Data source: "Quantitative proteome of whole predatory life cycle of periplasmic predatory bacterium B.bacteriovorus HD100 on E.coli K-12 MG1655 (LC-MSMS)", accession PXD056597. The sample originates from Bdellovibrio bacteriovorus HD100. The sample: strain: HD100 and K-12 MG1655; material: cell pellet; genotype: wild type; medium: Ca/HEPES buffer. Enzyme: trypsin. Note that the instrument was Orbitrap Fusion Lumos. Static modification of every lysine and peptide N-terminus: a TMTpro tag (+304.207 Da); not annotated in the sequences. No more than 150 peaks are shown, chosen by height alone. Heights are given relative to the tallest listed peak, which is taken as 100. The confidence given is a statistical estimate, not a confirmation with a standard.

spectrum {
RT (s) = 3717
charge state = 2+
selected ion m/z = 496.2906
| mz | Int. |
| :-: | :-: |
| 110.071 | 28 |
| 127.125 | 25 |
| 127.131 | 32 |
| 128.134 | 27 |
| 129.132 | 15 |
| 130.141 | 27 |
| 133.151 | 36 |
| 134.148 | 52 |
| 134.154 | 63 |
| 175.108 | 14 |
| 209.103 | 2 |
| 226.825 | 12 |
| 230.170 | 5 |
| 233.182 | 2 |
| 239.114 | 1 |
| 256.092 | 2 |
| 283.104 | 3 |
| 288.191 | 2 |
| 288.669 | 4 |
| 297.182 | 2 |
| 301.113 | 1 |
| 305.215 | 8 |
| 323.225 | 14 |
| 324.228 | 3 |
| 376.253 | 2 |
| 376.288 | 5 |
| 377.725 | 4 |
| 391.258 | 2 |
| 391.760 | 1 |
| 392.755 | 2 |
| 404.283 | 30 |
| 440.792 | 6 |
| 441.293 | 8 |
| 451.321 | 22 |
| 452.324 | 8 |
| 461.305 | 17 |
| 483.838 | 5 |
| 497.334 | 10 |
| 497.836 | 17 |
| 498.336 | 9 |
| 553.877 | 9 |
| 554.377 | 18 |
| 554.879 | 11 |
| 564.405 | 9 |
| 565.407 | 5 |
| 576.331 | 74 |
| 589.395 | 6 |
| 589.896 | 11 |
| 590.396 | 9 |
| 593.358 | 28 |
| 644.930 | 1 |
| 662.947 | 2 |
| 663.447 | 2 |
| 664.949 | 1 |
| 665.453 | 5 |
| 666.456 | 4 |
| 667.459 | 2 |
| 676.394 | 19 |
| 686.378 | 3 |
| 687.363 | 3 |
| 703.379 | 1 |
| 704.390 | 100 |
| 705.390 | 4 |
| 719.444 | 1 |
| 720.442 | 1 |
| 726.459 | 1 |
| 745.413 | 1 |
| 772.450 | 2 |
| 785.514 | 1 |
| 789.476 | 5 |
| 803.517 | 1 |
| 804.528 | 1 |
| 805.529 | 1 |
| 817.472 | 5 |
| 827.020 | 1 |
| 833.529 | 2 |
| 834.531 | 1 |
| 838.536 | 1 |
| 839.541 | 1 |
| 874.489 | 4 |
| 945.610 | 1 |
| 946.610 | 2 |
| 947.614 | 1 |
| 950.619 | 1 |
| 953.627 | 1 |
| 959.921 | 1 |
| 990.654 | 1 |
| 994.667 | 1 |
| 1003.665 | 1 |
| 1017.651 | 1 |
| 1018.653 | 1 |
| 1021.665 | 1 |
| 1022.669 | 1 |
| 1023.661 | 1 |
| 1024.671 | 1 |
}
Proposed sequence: VGDQLGV - almost certain
Modified residues: only the fixed ones
Calculated monoisotopic mass: 990.5671 Da
Precursor error: -0.4 ppm
Matched intensity: 63%
Backbone bonds with an ion: 6 of 6
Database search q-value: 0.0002
Protein: Methionyl-tRNA formyltransferase (fmt, Q6MJL7)
Taxon: Bdellovibrio bacteriovorus
Measured neutral mass: 990.567 Da
Order not shown by the fragments: none
Interpreted peaks: 175.108 = y2 +GV, 288.191 = y3 +L, 404.283 = b1 +V, 461.305 = b2 +G, 576.331 = b3 +D, 704.390 = b4 +Q, 817.472 = b5 +L, 874.489 = b6 +G, 686.378 = b4-H2O, 687.363 = b4-NH3, 376.288 = a1, 676.394 = a4, 789.476 = a5, 301.113 = GDQ internal, 305.215 = cleaved tag, 127.125 = tag reporter, 127.131 = tag reporter, 128.134 = tag reporter, 129.132 = tag reporter, 130.141 = tag reporter, 133.151 = tag reporter, 134.148 = tag reporter, 134.154 = tag reporter, 705.390 = b4 13C